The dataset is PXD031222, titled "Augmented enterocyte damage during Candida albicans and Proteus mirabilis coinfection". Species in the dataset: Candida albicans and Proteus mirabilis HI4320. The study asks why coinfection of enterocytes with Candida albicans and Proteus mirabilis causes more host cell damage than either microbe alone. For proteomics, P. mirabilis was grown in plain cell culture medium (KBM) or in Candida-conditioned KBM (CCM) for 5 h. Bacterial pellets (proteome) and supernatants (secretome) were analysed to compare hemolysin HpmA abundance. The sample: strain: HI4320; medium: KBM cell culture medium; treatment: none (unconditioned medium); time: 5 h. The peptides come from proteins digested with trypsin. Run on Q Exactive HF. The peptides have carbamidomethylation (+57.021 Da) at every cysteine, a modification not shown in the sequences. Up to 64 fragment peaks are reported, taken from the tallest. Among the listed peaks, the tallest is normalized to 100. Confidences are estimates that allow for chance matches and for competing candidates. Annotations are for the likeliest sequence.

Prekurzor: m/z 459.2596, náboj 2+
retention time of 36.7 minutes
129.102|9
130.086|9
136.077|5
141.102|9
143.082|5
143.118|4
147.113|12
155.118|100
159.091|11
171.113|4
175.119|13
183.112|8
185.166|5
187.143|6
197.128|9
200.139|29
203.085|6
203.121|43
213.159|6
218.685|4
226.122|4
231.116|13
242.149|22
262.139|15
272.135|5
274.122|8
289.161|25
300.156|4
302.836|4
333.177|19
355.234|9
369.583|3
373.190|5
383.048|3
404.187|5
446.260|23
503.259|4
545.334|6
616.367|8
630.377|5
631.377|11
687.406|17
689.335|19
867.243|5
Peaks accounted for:
147.113 y1
262.139 y2
333.177 y3
446.260 y4
545.334 y5
616.367 y6
687.406 y7
231.116 b2
373.190 b4
129.102 y1-H2O
130.086 y1-NH3
203.121 a2
242.149 internal AAV
274.122 internal MAA
300.156 internal LAD
355.234 internal AAVL
Shortlist:
1. VMAAVLADK, 99%
Modified residues: none; Monoisotopic mass: 916.5052 Da; Matched intensity: 41%; Bonds covered: 7 of 8; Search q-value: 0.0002; Organism: Proteus mirabilis; Peptide ends: one end was not made by the enzyme; Residues whose order the peaks leave open: V1-M2